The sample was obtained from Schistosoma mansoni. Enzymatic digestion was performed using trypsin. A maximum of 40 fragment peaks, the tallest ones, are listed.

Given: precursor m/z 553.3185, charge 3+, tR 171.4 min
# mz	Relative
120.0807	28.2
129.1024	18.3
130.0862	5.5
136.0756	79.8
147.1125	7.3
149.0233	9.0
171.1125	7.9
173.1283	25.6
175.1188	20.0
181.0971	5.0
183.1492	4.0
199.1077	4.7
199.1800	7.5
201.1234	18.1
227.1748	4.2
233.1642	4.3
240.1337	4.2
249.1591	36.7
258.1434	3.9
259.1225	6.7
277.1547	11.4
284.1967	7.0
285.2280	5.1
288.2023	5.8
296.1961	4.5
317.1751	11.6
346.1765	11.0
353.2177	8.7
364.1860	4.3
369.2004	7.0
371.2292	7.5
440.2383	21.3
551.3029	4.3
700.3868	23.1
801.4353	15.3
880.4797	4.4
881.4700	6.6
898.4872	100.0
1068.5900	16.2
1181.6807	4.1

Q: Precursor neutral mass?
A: The calculation (m/z − 1.00728) × 3 returns 1656.934 Da.

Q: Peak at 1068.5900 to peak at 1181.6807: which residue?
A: That is a gap of 113.0907, so it matches leucine or isoleucine (L/I) (residue mass 113.0841).

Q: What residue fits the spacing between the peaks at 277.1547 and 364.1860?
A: The observed gap, 87.0313, agrees with the residue mass of serine (S), 87.0320.

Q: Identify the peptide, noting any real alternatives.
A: YLSILGLPTFLAGHR
Match confidence: 99%
Not ruled out: none in contention

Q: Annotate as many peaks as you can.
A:
120.0807 imm. F
136.0756 imm. Y
171.1125 internal LG
173.1283 internal LS-CO
175.1188 y1
181.0971 internal PT-H2O
199.1077 internal PT
199.1800 internal IL-CO
201.1234 internal LS
227.1748 internal IL
249.1591 a2
277.1547 b2
284.1967 internal ILG
346.1765 b3-H2O
364.1860 b3
369.2004 y3
371.2292 internal SILG
440.2383 y4
700.3868 y6
801.4353 y7
880.4797 y8-H2O
881.4700 y8-NH3
898.4872 y8
1068.5900 y10
1181.6807 y11

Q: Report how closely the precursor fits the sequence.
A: The error is -0.9 ppm, given a calculated m/z of 553.3190.

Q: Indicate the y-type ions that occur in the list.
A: y1, y3, y4, y6, y7, y8, y10 and y11.

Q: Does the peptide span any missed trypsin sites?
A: No missed sites.

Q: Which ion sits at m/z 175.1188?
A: That's y1 at m/z 175.1188, in other words the last residue (R), charge 1+.